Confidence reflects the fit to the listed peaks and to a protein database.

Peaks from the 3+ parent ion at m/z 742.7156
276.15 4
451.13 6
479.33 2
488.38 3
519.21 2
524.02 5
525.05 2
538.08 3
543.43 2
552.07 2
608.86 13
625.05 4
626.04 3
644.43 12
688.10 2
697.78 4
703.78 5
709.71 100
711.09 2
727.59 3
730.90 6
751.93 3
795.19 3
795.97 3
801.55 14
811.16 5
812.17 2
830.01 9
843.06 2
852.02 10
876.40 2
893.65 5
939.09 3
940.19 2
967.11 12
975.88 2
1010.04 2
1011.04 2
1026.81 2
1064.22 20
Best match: [TMTpro]-LTPEETQLAQWTTM[Oxidation]TR, strong
Mods: a TMTpro tag on the N-terminus and oxidation on M14
Formula: C90[13C]7H157N23[15N]2O32S
Share of listed intensity explained: 31%
Bond coverage: 7 of 15
Protein match: Putative gene 38 protein (38, O48394)
Species: Bacillus phage
Precursor neutral mass: 2225.125 Da
Peak labels:
276.15 4 y2
451.13 6 ?
479.33 2 ?
488.38 3 ?
519.21 2 b2
524.02 5 y4
525.05 2 y4 M+1
538.08 3 ?
543.43 2 ?
552.07 2 ?
608.86 13 b8^2
625.05 4 y5
626.04 3 ?
644.43 12 b9^2
688.10 2 ?
697.78 4 ?
703.78 5 ?
709.71 100 ?
711.09 2 ?
727.59 3 ?
730.90 6 ?
751.93 3 ?
795.19 3 ?
795.97 3 ?
801.55 14 b11^2
811.16 5 y6
812.17 2 y6 M+1
830.01 9 ?
843.06 2 ?
852.02 10 b12^2
876.40 2 ?
893.65 5 ?
939.09 3 y7
940.19 2 y7 M+1
967.11 12 b14-H2O^2
975.88 2 ?
1010.04 2 ?
1011.04 2 ?
1026.81 2 ?
1064.22 20 ?

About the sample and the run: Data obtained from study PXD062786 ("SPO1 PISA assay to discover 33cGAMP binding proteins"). The sample was obtained from Bacillus phage SPO1. Digestion enzyme: trypsin. Mass spectrometer: Orbitrap Eclipse. Fragmentation method: CID. Fragment tolerance: 0.5 m/z.